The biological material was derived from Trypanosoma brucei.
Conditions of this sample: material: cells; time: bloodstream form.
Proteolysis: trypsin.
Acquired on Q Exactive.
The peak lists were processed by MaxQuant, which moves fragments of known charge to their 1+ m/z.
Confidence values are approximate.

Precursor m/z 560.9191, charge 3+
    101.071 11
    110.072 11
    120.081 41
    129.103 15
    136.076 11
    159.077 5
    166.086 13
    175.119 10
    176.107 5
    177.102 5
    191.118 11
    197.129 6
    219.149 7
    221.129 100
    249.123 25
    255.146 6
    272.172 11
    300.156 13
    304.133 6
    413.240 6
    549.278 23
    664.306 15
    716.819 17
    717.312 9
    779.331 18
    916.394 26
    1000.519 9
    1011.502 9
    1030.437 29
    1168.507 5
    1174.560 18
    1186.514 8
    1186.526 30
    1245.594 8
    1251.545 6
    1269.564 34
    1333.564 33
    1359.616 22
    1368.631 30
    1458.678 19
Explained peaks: 221.129 (a2), 120.081 (imm. F), 1269.564 (y11-64), 1333.564 (y11), 1186.526 (y10), 1368.631 (y12-64), 1030.437 (y8), 916.394 (y7), 249.123 (b2), 549.278 (y4), 779.331 (y6), 716.819 (y12^2), 664.306 (y5), 272.172 (y2), 136.076 (imm. Y), 110.072 (imm. H), 175.119 (y1), 304.133 (int(VM(+15.99)G)), 255.146 (y2-17), 1168.507 (y10-18)
Ranking:
1. TFVM(+15.99)GVNHN(+0.98)DYNPR (prob. 99%)
Elemental formula: C72H105N21O24S | Intensity explained: 71% | Cleavages seen: 10 of 13 | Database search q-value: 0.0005